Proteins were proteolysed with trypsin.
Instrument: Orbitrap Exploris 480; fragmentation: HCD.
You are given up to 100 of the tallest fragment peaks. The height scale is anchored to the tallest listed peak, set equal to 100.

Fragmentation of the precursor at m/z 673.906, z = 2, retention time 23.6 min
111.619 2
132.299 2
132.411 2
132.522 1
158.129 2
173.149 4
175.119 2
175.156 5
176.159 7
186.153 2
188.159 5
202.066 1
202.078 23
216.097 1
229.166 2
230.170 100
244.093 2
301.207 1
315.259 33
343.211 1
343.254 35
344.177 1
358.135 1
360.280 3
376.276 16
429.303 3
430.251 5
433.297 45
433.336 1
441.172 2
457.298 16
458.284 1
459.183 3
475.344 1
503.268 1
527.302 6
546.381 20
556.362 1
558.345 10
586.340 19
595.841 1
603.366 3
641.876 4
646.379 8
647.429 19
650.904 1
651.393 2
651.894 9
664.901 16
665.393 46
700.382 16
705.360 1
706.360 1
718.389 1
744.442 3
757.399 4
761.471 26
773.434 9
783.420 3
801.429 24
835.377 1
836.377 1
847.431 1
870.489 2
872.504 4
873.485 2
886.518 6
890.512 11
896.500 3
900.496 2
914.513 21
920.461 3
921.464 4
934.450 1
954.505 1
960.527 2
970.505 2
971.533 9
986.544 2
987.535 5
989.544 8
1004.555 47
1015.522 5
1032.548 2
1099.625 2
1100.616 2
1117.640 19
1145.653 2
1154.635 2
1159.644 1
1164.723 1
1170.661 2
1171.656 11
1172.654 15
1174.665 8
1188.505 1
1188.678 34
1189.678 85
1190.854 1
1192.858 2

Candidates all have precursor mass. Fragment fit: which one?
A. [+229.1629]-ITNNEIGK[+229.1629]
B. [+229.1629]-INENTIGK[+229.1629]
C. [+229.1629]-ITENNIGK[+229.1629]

Which one? B, [+229.1629]-INENTIGK[+229.1629]. Matched b and y ions stand at 9 for A, 14 for B and 8 for C.

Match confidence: very strong, 99%
Annotated peaks: 376.28 (y1), 433.30 (y2), 546.38 (y3), 647.43 (y4), 761.47 (y5), 890.51 (y6), 1004.56 (y7), 343.25 (b1), 457.30 (b2), 586.34 (b3), 700.38 (b4), 801.43 (b5), 914.51 (b6), 971.53 (b7), 744.44 (y5-NH3), 872.50 (y6-H2O), 873.49 (y6-NH3), 986.54 (y7-H2O), 987.54 (y7-NH3), 783.42 (b5-H2O), 896.50 (b6-H2O), 954.51 (b7-NH3), 315.26 (a1), 429.30 (a2), 558.35 (a3), 773.43 (a5), 886.52 (a6), 664.90 (prec-H2O^2+), 665.39 (prec-NH3^2+), 216.10 (int(NT)), 244.09 (int(NE)), 358.14 (int(NEN)), 459.18 (int(NENT)), 230.17 (whole tag)